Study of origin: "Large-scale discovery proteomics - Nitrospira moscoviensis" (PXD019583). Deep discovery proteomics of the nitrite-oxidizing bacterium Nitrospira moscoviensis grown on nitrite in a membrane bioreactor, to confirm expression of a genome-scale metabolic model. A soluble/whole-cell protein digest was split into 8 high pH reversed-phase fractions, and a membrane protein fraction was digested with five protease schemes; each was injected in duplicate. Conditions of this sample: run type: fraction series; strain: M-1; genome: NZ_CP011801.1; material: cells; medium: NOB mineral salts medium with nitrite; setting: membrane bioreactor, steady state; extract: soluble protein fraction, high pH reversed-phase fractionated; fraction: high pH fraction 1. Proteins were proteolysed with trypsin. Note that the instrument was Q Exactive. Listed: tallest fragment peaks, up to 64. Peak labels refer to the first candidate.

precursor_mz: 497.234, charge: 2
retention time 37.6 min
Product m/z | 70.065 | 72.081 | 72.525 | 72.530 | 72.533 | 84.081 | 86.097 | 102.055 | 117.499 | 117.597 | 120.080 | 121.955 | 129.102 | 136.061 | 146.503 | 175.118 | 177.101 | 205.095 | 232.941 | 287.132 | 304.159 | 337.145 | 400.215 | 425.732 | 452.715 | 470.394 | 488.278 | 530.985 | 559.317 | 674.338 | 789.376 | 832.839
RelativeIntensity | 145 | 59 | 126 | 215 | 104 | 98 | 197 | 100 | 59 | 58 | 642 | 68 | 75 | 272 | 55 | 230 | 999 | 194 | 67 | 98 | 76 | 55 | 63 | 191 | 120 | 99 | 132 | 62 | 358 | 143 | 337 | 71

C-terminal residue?
Arginine, i.e. R.

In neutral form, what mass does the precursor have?
With 1.00728 as the proton mass, (m/z − 1.00728) × 2 = 992.453 Da.

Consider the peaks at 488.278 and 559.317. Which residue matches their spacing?
The interval measures 71.039 and matches alanine (A), residue mass 71.037.

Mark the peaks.
175.118 y1 +R, 304.159 y2 +E, 488.278 y4 +AL, 559.317 y5 +A, 674.338 y6 +D, 789.376 y7 +D, 205.095 b2 +GF, 287.132 y2-NH3, 400.215 y3-NH3, 177.101 a2, 86.097 Imm-L/I, 102.055 Imm-E, 120.080 Imm-F

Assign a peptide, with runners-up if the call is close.
GFDDAALER
Posterior probability: 0.99
Not ruled out: n/a

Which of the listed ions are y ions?
y1, y2, y4, y5, y6 and y7.

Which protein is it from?
Vitamin B12-dependent ribonucleotide reductase (nrdJ, A0A0K2GCN6), residues 742 to 750.

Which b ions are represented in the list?
b2.

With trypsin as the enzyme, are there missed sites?
None were missed.